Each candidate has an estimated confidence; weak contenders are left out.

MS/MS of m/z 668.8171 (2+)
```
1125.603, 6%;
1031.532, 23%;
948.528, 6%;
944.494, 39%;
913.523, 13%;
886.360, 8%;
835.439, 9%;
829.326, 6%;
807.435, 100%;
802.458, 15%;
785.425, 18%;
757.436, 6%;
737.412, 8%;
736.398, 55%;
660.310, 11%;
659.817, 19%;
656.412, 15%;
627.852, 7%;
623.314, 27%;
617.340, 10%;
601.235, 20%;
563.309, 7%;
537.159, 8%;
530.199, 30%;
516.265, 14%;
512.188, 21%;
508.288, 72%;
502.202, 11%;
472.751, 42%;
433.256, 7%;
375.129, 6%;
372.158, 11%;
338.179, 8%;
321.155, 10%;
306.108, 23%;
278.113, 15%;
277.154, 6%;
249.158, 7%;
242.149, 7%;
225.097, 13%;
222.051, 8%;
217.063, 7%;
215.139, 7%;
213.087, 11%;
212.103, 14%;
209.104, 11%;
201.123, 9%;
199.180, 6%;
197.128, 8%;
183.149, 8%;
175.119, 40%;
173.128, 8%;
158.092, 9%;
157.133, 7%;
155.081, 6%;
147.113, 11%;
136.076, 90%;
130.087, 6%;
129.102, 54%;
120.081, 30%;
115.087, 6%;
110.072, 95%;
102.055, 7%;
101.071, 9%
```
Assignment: [+27.9949]-NYSHALDGLYR (90%)
Modifications: formylation on the N-terminus; Elemental formula: C59H85N17O19; Theoretical neutral mass: 1335.6208 Da; Explained intensity: 69%; Bonds covered: 9 of 10; From protein: Mitochondrial dicarboxylate carrier (Slc25a10, Q9QZD8); Location: 139-149; Species: Mus musculus; Precursor neutral mass: 1335.620 Da; Order not fixed by the main ion series: N1-Y2
Ions assigned:
y(7) 807.435
H immonium 110.072
Y immonium 136.076
y(4) 508.288
y(6) 736.398
y(8)^2 472.751
y(1) 175.119
y(8) 944.494
b(4) 530.199
y(5) 623.314
y(9) 1031.532
b(2) 306.108
b(4)-H2O 512.188
b(5) 601.235
parent-H2O^2 659.817
a(2) 278.113
y(9)^2 516.265
internal SH 225.097
a(4) 502.202
internal HA 209.104
parent-NH3^2 660.310
y(2)-NH3 321.155
y(1)-NH3 158.092
y(2) 338.179
b(8) 886.360
y(3)-H2O 433.256
internal LY-CO 249.158
b(3)-H2O 375.129
internal LY 277.154

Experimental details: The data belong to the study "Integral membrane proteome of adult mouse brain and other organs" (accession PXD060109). The sample was obtained from Mus musculus. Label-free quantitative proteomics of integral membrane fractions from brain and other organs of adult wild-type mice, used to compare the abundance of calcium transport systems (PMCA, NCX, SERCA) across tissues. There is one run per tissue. Conditions of this sample: genotype: wild type; material: lung; extract: integral membrane fraction (carbonate-extracted); time: adult. Digestion of the proteins employed trypsin.